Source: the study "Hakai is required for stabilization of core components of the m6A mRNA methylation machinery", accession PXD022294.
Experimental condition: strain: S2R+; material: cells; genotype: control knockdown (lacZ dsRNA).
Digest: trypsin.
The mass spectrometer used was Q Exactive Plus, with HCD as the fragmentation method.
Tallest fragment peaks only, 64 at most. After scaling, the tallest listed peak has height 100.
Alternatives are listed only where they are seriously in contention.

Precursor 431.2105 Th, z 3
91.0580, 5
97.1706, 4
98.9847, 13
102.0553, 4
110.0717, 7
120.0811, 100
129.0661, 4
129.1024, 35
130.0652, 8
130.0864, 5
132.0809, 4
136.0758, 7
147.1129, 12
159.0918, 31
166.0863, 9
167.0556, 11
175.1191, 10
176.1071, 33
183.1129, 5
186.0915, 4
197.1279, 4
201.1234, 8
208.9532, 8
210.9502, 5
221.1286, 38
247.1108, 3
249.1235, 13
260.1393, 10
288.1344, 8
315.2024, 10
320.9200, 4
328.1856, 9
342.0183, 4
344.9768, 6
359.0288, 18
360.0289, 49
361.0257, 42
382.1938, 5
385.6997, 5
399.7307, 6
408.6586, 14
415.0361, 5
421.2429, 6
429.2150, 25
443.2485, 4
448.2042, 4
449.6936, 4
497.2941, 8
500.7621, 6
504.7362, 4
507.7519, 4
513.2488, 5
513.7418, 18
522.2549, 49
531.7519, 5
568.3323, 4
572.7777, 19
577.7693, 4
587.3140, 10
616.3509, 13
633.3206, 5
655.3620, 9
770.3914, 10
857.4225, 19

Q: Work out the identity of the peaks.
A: {"110.0717": "imm(H)", "120.0811": "imm(F)", "129.0661": "internal AG", "129.1024": "y1-H2O", "130.0864": "y1-NH3", "147.1129": "y1", "159.0918": "imm(W)", "221.1286": "a2", "249.1235": "b2", "260.1393": "internal TW-CO", "288.1344": "internal TW", "328.1856": "y6²⁺", "385.6997": "y7²⁺", "429.2150": "y8²⁺", "497.2941": "y4", "513.2488": "y9-H2O²⁺", "513.7418": "y9-NH3²⁺", "522.2549": "y9²⁺", "568.3323": "y5", "572.7777": "y10²⁺", "655.3620": "y6", "770.3914": "y7", "857.4225": "y8"}

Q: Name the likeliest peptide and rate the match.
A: FTWSDSAGHRK
Confidence in the match: confident

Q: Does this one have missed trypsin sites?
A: Number missed: 1, directly after R10.

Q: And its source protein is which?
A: GH12359p (Dmel\CG16953, Q9VDK9), residues 64 to 74.

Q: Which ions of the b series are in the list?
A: b2.